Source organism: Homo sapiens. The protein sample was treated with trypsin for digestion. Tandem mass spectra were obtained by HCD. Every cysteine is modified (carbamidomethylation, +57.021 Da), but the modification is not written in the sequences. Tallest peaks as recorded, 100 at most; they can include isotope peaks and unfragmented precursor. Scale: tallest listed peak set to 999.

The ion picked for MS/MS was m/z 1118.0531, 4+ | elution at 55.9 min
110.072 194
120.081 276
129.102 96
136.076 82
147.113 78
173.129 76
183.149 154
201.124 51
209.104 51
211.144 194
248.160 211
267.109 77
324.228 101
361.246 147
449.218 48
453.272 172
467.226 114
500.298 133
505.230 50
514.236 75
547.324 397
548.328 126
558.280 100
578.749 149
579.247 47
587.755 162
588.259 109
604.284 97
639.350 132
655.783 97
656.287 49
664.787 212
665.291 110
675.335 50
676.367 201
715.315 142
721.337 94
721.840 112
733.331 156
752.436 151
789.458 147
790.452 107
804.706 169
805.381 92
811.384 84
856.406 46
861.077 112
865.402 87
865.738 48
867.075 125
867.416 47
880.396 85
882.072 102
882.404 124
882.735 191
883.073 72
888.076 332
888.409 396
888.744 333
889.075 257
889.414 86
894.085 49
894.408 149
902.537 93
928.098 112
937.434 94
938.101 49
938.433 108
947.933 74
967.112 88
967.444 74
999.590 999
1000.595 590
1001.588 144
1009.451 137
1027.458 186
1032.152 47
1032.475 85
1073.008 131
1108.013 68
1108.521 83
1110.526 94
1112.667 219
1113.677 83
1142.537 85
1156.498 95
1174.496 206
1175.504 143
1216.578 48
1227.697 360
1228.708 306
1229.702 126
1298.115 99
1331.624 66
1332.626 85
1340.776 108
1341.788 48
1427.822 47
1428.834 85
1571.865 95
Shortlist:
  ELSHHEFFM[Oxidation]PGLVDTHIHASQYSFAGSSIDLPLLEWLTK [99%]
Mods: oxidation on M9 | Formula: C206H302N50O60S | Precursor mass error: -0.1 ppm | Protein match: Guanine deaminase (GDA, Q9Y2T3) | Species: Homo sapiens | Measured neutral mass: 4468.183 Da
Ion assignments:
y1 147.11
y2 248.16
y3 361.25
y4 547.32
y5 676.37
y6 789.46
y7 902.54
y8 999.59
y8^2+ 500.30
y9 1112.67
y10 1227.70
y11 1340.78
y12 1427.82
y14 1571.87
b4 467.23
b5 604.28
b6 733.33
b7 880.40
b8 1027.46
b8^2+ 514.24
b9 1174.50
b9^2+ 587.76
b11^2+ 664.79
b12^2+ 721.34
b19^2+ 1108.01
b23^3+ 894.09
y1-H2O 129.10
b4-H2O 449.22
b6-H2O 715.32
b8-H2O 1009.45
b8-H2O^2+ 505.23
b9-H2O 1156.50
b9-H2O^2+ 578.75
b11-H2O^2+ 655.78
b16-H2O^2+ 938.43
b20-H2O^2+ 1142.54
b23-H2O^2+ 1331.62
internal LS-CO 173.13
internal LP-CO 183.15
internal LS 201.12
internal HA 209.10
internal LP 211.14
internal HE 267.11
internal LPL 324.23
internal PLLE 453.27
internal PLLEW 639.35
internal PLLEWL 752.44
imm(H) 110.07
imm(F) 120.08
imm(Y) 136.08
y4 iso1 548.33
b9-H2O^2+ iso1 579.25
b9^2+ iso1 588.26
b11-H2O^2+ iso1 656.29
b11^2+ iso1 665.29
b12^2+ iso1 721.84
y8 iso1 1000.60
b19^2+ iso1 1108.52
y9 iso1 1113.68
b9 iso1 1175.50
y10 iso1 1228.71
y10 iso2 1229.70
y11 iso1 1341.79